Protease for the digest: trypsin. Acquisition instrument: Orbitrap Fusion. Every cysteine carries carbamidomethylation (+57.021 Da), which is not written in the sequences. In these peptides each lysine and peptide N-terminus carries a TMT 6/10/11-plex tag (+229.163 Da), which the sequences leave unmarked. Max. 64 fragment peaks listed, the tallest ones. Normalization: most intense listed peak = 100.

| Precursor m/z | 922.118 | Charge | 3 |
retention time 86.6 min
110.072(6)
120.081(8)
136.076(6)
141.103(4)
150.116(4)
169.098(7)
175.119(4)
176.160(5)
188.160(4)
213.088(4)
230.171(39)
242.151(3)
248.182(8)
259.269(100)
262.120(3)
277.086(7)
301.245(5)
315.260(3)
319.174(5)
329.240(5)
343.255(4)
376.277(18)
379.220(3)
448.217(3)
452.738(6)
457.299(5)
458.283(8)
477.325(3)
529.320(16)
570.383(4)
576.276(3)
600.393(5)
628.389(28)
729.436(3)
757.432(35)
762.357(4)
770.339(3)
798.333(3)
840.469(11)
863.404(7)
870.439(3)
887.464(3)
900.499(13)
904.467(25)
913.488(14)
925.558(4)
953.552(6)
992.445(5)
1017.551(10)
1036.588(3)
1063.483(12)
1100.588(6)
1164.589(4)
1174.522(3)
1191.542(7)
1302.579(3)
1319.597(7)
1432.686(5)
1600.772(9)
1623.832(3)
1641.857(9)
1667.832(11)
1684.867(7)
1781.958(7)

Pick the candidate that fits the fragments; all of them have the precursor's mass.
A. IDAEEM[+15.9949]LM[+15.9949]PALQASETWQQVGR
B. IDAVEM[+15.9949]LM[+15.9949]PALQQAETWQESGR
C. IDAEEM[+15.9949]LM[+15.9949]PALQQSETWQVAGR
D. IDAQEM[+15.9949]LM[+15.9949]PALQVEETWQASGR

(B)
Matches (b and y ions) = 4 for A, 20 for B, 4 for C and 6 for D.

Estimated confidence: 0.99
Assignments: {"y1": 175.12, "tag ion": 230.17, "a1": 315.26, "y3": 319.17, "b1": 343.26, "y4": 448.22, "b2": 458.28, "b3": 529.32, "y5": 576.28, "a4": 600.39, "b4": 628.39, "a5": 729.44, "b5": 757.43, "y6": 762.36, "b6-CH4SO": 840.47, "y7": 863.40, "b6": 904.47, "b7-CH4SO": 953.55, "y8": 992.45, "b7": 1017.55, "y9": 1063.48, "b8-CH4SO": 1100.59, "b8": 1164.59, "y10-NH3": 1174.52, "y10": 1191.54, "y11-NH3": 1302.58, "y11": 1319.60, "y12": 1432.69, "y14": 1600.77, "b13-NH3": 1684.87}